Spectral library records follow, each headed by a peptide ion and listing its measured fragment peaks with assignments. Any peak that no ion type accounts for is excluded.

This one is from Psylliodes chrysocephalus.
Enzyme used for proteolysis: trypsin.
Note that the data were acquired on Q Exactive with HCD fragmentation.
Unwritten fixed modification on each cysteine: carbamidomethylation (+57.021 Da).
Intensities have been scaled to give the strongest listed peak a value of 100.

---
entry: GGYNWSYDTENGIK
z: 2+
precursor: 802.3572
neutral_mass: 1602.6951
peak_list:
  1326.602: 8  # y11
  1309.564: 3  # y11-NH3
  1212.551: 35  # y10
  1026.472: 100  # y9
  1009.453: 3  # y9-NH3
  1008.466: 3  # y9-H2O
  939.441: 47  # y8
  793.841: 23  # precursor-NH3 2+
  793.353: 3  # precursor-H2O 2+
  776.380: 29  # y7
  661.354: 19  # y6
  655.286: 11  # y11-NH3 2+
  648.240: 7  # b6-NH3
  578.236: 13  # b5
  561.209: 12  # b5-NH3
  560.302: 9  # y5
  550.242: 12  # a5
  431.261: 17  # y4
  392.155: 19  # b4
  375.128: 3  # b4-NH3
  335.136: 3  # internal GYN
  317.218: 8  # y3
  301.130: 14  # internal NW
  278.114: 43  # b3
  273.133: 11  # internal NW-CO
  159.092: 22  # imm(W)
  147.113: 14  # y1
  136.076: 84  # imm(Y)
  130.086: 9  # y1-NH3
  129.102: 12  # y1-H2O
Assignment confidence: 0.99

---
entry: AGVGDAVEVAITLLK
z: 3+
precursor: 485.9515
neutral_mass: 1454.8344
peak_list:
  886.569: 25  # y8
  757.519: 40  # y7
  699.332: 25  # b8
  681.320: 6  # b8-H2O
  658.449: 75  # y6
  587.412: 51  # y5
  570.290: 15  # b7
  552.281: 7  # b7-H2O
  542.295: 6  # a7
  474.329: 46  # y4
  471.218: 28  # b6
  453.208: 15  # b6-H2O
  443.224: 11  # a6
  400.186: 12  # b5
  399.260: 11  # internal AITL
  382.172: 23  # b5-H2O
  373.281: 16  # y3
  343.160: 6  # internal VGDA
  329.145: 7  # internal GVGD
  286.176: 6  # internal AIT
  268.166: 6  # internal AIT-H2O
  260.196: 18  # y2
  244.092: 20  # internal GDA
  228.134: 51  # b3
  200.139: 100  # a3
  147.113: 19  # y1
  129.102: 20  # y1-H2O
  129.066: 11  # b2
  102.055: 32  # imm(E)
  101.071: 21  # a2
Assignment confidence: 0.99

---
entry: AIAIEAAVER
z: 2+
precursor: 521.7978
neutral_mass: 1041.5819
peak_list:
  858.468: 48  # y8
  787.429: 20  # y7
  674.346: 45  # y6
  545.304: 25  # y5
  474.266: 8  # y4
  403.228: 4  # y3
  385.208: 4  # internal AIEA
  369.249: 1  # b4
  341.253: 4  # a4
  314.169: 5  # internal AIE
  304.160: 4  # y2
  256.165: 38  # b3
  243.133: 4  # internal IE
  215.139: 1  # internal IE-CO
  185.128: 64  # b2
  175.119: 11  # y1
  157.133: 100  # a2
  86.097: 56  # imm(L/I)
Assignment confidence: 0.99

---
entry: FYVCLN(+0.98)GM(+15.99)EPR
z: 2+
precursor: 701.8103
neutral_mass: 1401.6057
peak_list:
  1092.481: 26  # y9
  1028.483: 16  # y9-CH4SO
  993.413: 44  # y8
  929.415: 24  # y8-CH4SO
  833.381: 30  # y7
  769.383: 14  # y7-CH4SO
  720.297: 52  # y6
  656.301: 19  # y6-CH4SO
  605.271: 21  # y5
  541.273: 8  # y5-CH4SO
  497.209: 10  # y8 2+
  410.206: 11  # b3
  311.139: 89  # b2
  286.139: 25  # internal LN(+0.98)G
  283.144: 100  # a2
  274.121: 6  # internal CL
  272.172: 22  # y2
  260.106: 19  # internal VC
  246.127: 9  # internal CL-CO
  232.111: 5  # internal VC-CO
  175.119: 8  # y1
  136.076: 44  # imm(Y)
  133.043: 7  # imm(C(cam))
  120.081: 34  # imm(F)
Assignment confidence: 0.99